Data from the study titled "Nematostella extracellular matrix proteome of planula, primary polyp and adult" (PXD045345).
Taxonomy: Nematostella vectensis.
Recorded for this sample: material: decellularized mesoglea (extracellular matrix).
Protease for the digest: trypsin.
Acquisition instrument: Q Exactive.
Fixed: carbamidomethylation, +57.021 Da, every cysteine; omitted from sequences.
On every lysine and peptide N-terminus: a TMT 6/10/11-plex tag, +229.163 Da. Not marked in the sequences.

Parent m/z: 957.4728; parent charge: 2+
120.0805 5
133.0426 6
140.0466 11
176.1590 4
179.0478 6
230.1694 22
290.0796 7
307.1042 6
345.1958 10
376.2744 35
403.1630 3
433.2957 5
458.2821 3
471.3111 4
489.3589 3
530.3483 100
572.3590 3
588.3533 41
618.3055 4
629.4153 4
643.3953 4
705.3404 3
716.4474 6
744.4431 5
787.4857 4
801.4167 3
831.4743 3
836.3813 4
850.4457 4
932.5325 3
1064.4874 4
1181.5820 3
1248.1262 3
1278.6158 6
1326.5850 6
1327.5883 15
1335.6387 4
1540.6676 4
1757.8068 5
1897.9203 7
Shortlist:
  DLCSMIDFDPDK: 99%
Modified residues: only the fixed ones; Theoretical neutral mass: 1912.9316 Da; Precursor error: -0.3 ppm; From protein: Uncharacterized protein (NEMVEDRAFT_v1g70038, A7S7J2); Taxon: Nematostella vectensis; Residues whose order the peaks leave open: I6-D7, F8-D9, P10-D11
Fragment assignments: {"y1": 376.2744, "y3": 588.3533, "y5": 850.4457, "b1": 345.1958, "b2": 458.2821, "b3": 618.3055, "b4": 705.3404, "b5": 836.3813, "b7": 1064.4874, "b9": 1326.5850, "y9-H2O": 1278.6158, "imm F": 120.0805, "imm C(cam)": 133.0426, "intact tag": 230.1694}